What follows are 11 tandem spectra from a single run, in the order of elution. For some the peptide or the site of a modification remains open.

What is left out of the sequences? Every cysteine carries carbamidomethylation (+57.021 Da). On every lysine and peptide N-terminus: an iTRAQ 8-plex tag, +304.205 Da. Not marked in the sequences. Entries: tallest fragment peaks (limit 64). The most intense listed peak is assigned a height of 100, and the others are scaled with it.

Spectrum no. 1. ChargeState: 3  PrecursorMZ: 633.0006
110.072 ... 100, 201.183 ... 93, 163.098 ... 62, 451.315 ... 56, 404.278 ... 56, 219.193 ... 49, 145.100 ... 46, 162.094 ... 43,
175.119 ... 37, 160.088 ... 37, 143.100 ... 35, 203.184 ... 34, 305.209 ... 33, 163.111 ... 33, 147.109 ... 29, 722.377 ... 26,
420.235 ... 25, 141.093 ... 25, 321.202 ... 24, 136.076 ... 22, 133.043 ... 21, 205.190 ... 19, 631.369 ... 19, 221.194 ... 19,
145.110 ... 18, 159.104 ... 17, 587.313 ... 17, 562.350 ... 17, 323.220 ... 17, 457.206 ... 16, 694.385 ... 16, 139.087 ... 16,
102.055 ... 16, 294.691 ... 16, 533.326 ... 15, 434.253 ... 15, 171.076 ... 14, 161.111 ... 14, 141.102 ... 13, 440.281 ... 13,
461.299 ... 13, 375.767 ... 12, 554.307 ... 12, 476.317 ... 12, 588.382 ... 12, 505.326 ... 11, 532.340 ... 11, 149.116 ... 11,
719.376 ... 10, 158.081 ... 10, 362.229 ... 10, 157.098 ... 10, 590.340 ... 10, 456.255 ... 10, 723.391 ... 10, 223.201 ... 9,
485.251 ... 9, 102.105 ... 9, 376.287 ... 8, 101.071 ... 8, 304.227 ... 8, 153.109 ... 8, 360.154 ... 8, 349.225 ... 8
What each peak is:
immonium E	102.055
immonium H	110.072
immonium C(cam)	133.043
y2(2+)	294.691
intact tag	305.209
int(PFD)	360.154
a1	376.287
b1	404.278
y1	451.315
int(PPFD)	457.206
b2	505.326
b3	562.350
y7(2+)	587.313
y2	588.382
a4	694.385
b4	722.377
Match: VTGCPPFDEHK as its M+2 isotope
Conf.: 98%
Calculated monoisotopic mass: 1893.9868 Da | Cleavages seen: 6 of 10 | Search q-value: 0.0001 | Source protein: von Willebrand factor (VWF, P04275)

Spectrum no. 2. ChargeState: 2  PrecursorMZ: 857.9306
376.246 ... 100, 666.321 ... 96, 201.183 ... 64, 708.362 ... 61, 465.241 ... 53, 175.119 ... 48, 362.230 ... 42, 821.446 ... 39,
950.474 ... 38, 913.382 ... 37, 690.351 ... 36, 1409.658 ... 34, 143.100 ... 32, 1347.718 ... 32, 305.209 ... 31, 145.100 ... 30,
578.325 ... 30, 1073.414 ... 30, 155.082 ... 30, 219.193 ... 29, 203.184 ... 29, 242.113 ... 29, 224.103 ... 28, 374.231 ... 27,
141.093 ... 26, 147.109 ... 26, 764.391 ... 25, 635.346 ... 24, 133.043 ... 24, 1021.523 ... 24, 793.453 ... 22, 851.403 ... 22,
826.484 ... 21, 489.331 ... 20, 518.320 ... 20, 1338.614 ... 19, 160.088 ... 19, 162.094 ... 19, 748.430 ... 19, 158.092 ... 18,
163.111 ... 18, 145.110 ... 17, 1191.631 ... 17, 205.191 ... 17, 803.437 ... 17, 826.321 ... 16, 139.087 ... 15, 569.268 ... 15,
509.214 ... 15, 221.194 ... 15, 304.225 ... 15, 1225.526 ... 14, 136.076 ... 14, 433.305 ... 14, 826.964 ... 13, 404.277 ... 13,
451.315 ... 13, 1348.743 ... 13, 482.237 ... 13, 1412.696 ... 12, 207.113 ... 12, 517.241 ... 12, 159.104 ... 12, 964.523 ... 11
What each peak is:
immonium C(cam)	133.043
y1-NH3	158.092
y1	175.119
b1	376.246
b2	489.331
y4	509.214
b4	764.391
y8	851.403
y9	950.474
b7	1021.523
y11	1225.526
y12	1338.614
Match: ALCDVGTAISCSR as its M+1 isotope
Conf.: 99%
Calculated monoisotopic mass: 1712.8492 Da | Cleavages seen: 7 of 12 | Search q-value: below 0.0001 | Source protein: Vitamin K epoxide reductase complex subunit 1 (VKORC1, Q9BQB6)

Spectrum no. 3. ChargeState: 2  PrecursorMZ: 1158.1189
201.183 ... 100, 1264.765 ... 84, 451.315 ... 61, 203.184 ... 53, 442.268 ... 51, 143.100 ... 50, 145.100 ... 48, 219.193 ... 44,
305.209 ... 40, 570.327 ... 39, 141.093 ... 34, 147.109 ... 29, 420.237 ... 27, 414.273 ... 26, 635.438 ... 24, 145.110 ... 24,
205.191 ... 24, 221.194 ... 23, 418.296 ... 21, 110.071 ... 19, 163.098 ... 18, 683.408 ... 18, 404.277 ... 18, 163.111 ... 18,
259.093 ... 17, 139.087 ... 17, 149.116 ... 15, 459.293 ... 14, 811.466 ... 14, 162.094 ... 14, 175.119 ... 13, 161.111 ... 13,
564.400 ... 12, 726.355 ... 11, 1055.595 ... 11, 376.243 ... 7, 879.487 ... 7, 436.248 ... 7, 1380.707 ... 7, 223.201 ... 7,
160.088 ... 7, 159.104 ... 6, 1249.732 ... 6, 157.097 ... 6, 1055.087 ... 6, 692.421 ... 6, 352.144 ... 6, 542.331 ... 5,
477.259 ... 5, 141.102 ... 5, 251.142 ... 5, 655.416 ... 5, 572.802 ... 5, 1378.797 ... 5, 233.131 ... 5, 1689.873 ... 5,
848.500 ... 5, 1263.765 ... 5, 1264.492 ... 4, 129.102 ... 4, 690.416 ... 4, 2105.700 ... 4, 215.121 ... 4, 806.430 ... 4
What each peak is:
immonium H	110.071
intact tag	305.209
a1	414.273
b1	442.268
y1	451.315
a2	542.331
y2	564.400
b2	570.327
b7-H2O(2+)	572.802
y3	635.438
a3	655.416
b3	683.408
b4	811.466
Match: HQIQSYTCEIDALK as its M+1 isotope
Conf.: 99%
Calculated monoisotopic mass: 2313.2248 Da | Cleavages seen: 7 of 13 | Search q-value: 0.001 | Source protein: Desmin (DES, P17661)

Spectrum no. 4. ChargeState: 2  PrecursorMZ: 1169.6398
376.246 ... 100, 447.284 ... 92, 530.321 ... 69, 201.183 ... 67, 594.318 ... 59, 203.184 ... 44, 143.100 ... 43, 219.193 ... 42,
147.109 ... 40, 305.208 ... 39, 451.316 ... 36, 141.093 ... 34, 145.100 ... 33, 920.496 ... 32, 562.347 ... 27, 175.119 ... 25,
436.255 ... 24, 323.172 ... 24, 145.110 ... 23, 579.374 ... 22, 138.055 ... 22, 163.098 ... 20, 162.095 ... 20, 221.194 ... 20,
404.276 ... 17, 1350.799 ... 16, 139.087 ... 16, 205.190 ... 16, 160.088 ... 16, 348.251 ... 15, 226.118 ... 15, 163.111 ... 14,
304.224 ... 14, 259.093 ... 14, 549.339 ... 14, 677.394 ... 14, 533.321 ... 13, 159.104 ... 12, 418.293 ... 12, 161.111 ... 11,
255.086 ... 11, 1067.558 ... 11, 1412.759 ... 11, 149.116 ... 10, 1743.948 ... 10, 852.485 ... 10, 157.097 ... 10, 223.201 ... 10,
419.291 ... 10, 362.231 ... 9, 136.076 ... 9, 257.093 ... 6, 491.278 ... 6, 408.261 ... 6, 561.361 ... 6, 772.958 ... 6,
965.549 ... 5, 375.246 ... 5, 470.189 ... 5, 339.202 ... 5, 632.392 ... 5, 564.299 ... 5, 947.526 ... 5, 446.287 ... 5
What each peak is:
intact tag	305.208
int(PPQ)	323.172
int(PQI)	339.202
a1	348.251
b1	376.246
a2	419.291
int(PPQI)	436.255
b2	447.284
y1	451.316
int(PEDQ)	470.189
b3-CH4SO	530.321
int(PPQII)	549.339
y2-H2O	561.361
y2-NH3	562.347
y2	579.374
b3	594.318
int(PPQIIQ)	677.394
b6-CH4SO	852.485
y5	920.496
y6	1067.558
y12	1743.948
Match: AAM[Oxidation]PPQIIQFPEDQK as its M+1 isotope
Conf.: 99%
Calculated monoisotopic mass: 2336.2660 Da | Cleavages seen: 7 of 14 | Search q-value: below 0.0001 | Source protein: Myosin light chain kinase, smooth muscle (MYLK, Q15746)

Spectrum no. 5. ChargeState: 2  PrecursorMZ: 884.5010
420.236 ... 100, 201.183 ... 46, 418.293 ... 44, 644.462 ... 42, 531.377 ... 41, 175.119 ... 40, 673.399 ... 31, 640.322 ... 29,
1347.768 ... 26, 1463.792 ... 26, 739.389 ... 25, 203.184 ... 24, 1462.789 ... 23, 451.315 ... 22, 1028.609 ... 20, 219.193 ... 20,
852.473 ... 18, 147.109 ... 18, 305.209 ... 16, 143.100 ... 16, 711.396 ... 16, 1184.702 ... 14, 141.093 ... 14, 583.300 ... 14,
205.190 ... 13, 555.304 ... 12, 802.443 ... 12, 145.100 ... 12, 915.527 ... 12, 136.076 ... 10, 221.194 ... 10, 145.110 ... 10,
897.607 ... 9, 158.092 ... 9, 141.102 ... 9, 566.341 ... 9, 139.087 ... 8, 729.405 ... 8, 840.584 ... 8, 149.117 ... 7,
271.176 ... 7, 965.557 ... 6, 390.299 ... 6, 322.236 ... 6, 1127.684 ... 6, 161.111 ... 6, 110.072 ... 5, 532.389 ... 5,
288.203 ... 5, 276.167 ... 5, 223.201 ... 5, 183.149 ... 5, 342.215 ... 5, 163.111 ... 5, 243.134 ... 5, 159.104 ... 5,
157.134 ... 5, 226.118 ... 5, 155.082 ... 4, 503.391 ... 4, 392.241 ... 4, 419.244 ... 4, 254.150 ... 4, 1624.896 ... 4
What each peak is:
immonium Y	136.076
y1-NH3	158.092
y1	175.119
int(LE)	243.134
y2-NH3	271.176
y2	288.203
y3-NH3	342.215
a1	392.241
b1	420.236
a2	555.304
b2	583.300
b3	640.322
y7	673.399
a4	711.396
b4	739.389
y8	802.443
b5	852.473
y9	915.527
b6	965.557
y10	1028.609
y11	1127.684
y12	1184.702
y13	1347.768
Match: DYGVLLEGSGLALR as its M+1 isotope
Conf.: 99%
Calculated monoisotopic mass: 1765.9881 Da | Cleavages seen: 9 of 13 | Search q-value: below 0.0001 | Source protein: Thioredoxin-dependent peroxide reductase, mitochondrial (PRDX3, P30048)

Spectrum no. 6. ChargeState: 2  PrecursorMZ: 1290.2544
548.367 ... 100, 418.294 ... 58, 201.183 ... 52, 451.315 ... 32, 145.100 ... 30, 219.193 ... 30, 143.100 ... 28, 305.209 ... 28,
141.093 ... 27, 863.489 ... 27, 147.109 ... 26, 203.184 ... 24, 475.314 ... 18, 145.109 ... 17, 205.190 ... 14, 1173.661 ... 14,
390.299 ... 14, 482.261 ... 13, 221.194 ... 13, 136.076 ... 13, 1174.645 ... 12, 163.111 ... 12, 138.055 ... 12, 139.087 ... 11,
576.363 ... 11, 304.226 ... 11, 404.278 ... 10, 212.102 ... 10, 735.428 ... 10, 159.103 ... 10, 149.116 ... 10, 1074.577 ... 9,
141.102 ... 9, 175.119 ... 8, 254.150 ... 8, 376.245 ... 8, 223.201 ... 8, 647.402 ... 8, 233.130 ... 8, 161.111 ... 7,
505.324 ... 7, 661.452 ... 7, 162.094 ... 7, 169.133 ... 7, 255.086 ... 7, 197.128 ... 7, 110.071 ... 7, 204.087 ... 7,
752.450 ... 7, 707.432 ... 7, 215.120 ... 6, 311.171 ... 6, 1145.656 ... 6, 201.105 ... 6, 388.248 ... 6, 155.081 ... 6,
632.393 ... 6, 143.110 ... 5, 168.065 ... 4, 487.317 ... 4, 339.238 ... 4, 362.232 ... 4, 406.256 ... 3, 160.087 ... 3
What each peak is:
immonium Y	136.076
int(PVG)	254.150
intact tag	305.209
int(PNV)	311.171
a1	390.299
b1	418.294
y1	451.315
b2	475.314
int(PVGID)	482.261
y2	548.367
y3	661.452
a4	707.432
b4	735.428
y11(2+)	752.450
b5	863.489
b7	1074.577
a8	1145.656
b8	1173.661
Match: IGPYQPNVPVGIDYVIPK as its M+2 isotope
Conf.: 99%
Calculated monoisotopic mass: 2576.4828 Da | Cleavages seen: 9 of 17 | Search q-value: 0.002 | Source protein: Matrin-3 (MATR3, P43243)

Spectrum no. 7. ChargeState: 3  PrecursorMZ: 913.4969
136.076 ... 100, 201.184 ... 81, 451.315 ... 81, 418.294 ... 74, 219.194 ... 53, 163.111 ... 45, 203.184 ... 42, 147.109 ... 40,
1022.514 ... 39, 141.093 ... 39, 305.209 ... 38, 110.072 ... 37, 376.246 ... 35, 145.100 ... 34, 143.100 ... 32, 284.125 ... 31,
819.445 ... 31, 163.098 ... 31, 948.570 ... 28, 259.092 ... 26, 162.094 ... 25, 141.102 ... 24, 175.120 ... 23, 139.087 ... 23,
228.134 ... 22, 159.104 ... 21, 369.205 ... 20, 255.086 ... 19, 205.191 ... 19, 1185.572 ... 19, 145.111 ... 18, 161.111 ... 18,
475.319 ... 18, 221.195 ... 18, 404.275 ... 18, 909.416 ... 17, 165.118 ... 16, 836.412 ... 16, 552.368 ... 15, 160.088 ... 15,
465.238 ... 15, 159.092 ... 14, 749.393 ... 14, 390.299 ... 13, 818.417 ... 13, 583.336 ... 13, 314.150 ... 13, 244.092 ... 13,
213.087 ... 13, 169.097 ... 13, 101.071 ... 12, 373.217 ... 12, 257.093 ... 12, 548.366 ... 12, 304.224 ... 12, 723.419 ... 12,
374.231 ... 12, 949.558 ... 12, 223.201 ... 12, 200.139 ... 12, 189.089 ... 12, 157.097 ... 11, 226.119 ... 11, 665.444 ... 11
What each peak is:
immonium Y	136.076
int(PAD)	284.125
intact tag	305.209
a1	390.299
b1	418.294
y1	451.315
y2	552.368
y3	665.444
b4	749.393
b5	909.416
y6	948.570
b6	1022.514
b7	1185.572
Match: LSEDCLYLNIYTPADLTK as its M+1 isotope
Conf.: 80%
Competing matches: LSEDCLYLN[Deamidated]IYTPADLTK, 5%
A deamidated peptide is hard to tell from a heavier isotope of the unmodified one.

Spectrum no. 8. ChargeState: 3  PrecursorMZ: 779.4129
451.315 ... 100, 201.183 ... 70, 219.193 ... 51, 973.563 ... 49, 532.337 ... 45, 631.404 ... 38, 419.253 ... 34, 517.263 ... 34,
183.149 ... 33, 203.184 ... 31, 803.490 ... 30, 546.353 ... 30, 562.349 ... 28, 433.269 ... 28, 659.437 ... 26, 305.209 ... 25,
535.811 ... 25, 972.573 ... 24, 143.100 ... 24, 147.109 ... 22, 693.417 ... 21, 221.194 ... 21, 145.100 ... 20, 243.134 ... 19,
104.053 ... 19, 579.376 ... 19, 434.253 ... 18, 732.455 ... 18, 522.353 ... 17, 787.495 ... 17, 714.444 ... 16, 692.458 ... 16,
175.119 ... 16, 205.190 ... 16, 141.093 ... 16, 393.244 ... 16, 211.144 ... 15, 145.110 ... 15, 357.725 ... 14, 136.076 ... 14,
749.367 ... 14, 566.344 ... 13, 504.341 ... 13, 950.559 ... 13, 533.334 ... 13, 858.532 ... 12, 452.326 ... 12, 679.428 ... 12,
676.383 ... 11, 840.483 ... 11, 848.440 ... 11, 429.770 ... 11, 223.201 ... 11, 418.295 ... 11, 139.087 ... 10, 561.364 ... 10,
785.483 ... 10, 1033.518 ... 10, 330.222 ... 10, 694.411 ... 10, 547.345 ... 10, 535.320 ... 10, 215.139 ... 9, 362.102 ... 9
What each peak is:
immonium M	104.053
intact tag	305.209
int(MDD)	362.102
b1	419.253
y1	451.315
a2	504.341
b2	532.337
y2-H2O	561.364
y2-NH3	562.349
y2	579.376
b3	631.404
y3	692.458
b4-H2O	714.444
b4	732.455
b5-H2O	785.483
b5	803.490
b6	950.559
Match: NLVTAFSNMDDMLQK as its M+1 isotope
Conf.: 95%
Calculated monoisotopic mass: 2334.2173 Da | Cleavages seen: 9 of 14 | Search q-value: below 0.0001 | Source protein: Collagen alpha-1(XV) chain (COL15A1, P39059)

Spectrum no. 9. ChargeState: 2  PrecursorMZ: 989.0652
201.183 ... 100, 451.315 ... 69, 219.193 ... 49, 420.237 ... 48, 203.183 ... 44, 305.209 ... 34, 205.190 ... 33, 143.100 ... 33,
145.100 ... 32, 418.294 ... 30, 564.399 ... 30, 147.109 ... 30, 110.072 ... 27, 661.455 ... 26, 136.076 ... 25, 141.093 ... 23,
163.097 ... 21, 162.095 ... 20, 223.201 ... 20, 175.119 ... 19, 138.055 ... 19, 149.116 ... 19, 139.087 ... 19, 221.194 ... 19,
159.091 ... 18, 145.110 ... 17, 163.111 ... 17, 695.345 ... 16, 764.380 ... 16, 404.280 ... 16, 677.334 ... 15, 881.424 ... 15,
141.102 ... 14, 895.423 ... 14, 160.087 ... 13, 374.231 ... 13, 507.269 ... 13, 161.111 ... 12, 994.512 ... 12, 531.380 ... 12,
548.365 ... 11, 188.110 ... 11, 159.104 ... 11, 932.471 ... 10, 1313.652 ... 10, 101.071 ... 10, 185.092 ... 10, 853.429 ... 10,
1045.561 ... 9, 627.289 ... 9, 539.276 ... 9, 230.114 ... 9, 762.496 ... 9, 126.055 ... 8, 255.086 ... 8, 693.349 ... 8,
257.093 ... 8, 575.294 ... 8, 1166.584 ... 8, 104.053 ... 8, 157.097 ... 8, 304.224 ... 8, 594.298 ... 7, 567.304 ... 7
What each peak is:
immonium W	159.091
intact tag	305.209
b1	420.237
y1	451.315
b2	507.269
y2	564.399
b3	594.298
b4-H2O	677.334
b4	695.345
a5	853.429
b5	881.424
b6	994.512
b8	1166.584
b9	1313.652
Match: DSSTWLTAFVLK as its M+1 isotope
Conf.: 99%
Calculated monoisotopic mass: 1975.1240 Da | Cleavages seen: 10 of 11 | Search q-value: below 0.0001 | Source protein: Complement C4-A (C4A, P0C0L4)

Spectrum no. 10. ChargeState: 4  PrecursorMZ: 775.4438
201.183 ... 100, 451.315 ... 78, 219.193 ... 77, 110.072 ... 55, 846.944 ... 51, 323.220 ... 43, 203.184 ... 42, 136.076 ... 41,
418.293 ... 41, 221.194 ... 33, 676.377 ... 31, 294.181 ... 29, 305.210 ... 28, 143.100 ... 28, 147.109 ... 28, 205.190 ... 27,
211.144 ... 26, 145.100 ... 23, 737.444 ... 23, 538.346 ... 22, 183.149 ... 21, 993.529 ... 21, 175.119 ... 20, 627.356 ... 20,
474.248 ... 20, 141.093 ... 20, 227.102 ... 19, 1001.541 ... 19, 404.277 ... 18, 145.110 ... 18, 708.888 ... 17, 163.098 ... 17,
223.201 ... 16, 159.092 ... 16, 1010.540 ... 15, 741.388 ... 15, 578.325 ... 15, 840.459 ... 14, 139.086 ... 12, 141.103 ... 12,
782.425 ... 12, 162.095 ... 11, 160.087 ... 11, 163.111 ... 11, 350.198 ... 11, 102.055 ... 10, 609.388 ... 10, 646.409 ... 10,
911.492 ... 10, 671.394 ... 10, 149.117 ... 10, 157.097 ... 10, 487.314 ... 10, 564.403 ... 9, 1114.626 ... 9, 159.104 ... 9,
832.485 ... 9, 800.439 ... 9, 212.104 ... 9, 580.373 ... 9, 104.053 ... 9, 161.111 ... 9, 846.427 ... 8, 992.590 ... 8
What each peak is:
immonium E	102.055
immonium Y	136.076
intact tag	305.210
b1	418.293
y1	451.315
y3	671.394
b3	676.377
y4-H2O	782.425
y4	800.439
b6	1001.541
b7	1114.626
Match: IEEVPELPLVVEDKVEGYK as its M+1 isotope
Conf.: 85%
Calculated monoisotopic mass: 3096.7726 Da | Cleavages seen: 7 of 18 | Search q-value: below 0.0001 | Source protein: Large ribosomal subunit protein uL4 (RPL4, P36578)

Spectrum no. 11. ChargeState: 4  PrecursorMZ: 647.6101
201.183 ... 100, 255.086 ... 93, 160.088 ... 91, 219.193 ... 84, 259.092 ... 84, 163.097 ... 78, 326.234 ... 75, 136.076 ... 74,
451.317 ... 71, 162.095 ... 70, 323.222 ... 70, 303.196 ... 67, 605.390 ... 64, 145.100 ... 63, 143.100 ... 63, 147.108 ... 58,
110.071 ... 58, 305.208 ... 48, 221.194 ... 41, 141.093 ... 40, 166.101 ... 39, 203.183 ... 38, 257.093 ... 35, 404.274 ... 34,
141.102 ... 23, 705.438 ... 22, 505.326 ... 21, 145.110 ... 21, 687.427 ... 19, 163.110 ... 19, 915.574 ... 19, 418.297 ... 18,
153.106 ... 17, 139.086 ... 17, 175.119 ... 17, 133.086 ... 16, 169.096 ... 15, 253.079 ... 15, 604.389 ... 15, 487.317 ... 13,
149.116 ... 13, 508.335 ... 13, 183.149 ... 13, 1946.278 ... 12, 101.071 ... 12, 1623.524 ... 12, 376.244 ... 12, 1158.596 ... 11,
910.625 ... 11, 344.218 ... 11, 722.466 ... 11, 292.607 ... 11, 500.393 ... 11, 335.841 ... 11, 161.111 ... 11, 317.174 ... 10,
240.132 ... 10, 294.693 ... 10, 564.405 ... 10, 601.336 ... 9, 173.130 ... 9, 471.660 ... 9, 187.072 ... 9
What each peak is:
immonium Y	136.076
y3(2+)	303.196
intact tag	305.208
b1	404.274
y1	451.317
b2-H2O	487.317
b2	505.326
y2	508.335
b3	604.389
y3	605.390
b4-H2O	687.427
b4	705.438
b6	915.574
Match: VTVTPIYTDGEGVSVSAPGK as its M+2 isotope
Conf.: 90%
Calculated monoisotopic mass: 2584.4210 Da | Cleavages seen: 8 of 19 | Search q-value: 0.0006 | Source protein: Collagen alpha-1(XIV) chain (COL14A1, Q05707)

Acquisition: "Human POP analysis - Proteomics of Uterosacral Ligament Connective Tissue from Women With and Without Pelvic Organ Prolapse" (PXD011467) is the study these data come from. Sample origin: Homo sapiens. Sample conditions: material: uterosacral ligament connective tissue. Cleavage enzyme: trypsin. Spectra were acquired on Q Exactive.